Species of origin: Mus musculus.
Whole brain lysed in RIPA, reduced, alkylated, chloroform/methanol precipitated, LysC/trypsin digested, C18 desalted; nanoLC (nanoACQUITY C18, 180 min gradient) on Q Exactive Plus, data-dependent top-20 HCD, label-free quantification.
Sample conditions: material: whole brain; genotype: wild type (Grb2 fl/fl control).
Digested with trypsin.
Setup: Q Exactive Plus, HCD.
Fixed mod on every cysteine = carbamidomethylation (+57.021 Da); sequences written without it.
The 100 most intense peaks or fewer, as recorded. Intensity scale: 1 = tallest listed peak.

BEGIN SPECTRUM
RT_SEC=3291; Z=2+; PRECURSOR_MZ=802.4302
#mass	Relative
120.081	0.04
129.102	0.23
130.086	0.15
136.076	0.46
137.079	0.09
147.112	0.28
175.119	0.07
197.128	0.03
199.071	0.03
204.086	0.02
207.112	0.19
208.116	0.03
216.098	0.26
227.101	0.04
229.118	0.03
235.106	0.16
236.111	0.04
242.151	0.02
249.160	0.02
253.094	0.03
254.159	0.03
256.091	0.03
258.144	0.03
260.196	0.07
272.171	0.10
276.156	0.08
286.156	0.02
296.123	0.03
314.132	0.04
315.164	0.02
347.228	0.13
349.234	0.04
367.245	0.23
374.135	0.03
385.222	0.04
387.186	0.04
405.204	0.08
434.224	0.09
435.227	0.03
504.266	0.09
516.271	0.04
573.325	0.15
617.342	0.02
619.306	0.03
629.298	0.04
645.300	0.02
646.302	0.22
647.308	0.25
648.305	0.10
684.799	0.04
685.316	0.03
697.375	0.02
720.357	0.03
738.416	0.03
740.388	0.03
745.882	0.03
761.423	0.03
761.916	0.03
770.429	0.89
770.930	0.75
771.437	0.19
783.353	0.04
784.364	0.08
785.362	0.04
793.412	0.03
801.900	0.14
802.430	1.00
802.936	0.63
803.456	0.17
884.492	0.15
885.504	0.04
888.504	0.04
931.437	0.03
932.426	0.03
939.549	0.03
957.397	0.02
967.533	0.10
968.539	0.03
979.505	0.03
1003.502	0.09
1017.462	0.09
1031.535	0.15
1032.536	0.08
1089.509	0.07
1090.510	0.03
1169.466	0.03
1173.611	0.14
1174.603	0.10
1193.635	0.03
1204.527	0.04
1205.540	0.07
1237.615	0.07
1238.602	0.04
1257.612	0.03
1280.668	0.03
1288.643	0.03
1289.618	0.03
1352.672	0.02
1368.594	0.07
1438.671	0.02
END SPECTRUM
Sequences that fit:
- LPRPPPPEM[Oxidation]PESLK, probability 99%
Modified residues: oxidation on M9 | Theoretical neutral mass: 1602.8440 Da | Protein: Solute carrier family 25 member 3 (Slc25a3, Q8VEM8) | Precursor neutral mass: 1602.846 Da
Interpreted peaks: 129.102 y1-H2O; 130.086 y1-NH3; 147.112 y1; 260.196 y2; 296.123 internal PES-H2O; 314.132 internal PES; 347.228 y3; 349.234 b3-H2O; 367.245 b3; 374.135 internal PEM[Oxidation]; 516.271 b9²⁺; 573.325 y5; 619.306 y11²⁺; 720.357 y6; 738.416 b7-NH3; 745.882 y13²⁺; 770.429 precursor-CH4SO²⁺; 770.930 precursor-CH4SO²⁺ 13C; 771.437 precursor-CH4SO²⁺ 13C2; 793.412 precursor-H2O²⁺; 802.430 precursor²⁺; 802.936 precursor²⁺ 13C; 884.492 b8; 967.533 b9-CH4SO; 968.539 b9-CH4SO 13C; 979.505 y9-CH4SO; 1031.535 b9; 1032.536 b9 13C; 1173.611 y11-CH4SO; 1193.635 b11-CH4SO; 1237.615 y11; 1257.612 b11; 1280.668 b12-CH4SO